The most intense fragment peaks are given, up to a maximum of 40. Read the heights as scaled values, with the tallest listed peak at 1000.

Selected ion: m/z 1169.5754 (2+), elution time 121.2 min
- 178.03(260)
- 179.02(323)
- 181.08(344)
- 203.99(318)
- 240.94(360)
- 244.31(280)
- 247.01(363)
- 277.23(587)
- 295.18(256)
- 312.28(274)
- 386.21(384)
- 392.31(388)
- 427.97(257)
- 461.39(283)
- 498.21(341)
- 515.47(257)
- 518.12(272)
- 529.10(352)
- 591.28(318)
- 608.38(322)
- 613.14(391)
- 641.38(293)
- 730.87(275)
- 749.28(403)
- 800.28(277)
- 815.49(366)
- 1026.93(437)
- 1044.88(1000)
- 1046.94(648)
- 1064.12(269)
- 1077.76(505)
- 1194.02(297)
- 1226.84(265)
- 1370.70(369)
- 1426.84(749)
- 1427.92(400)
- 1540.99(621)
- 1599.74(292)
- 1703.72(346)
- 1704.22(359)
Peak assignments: b1 at 181.08; b9^2+ at 608.38
Sequence: (+43.01)-HWRAEAQRHISDLYEDLR [very low, 35%]

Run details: Proteins were proteolysed with trypsin. Frag. method: HCD. The fragment scans are low resolution (about ±0.5 m/z).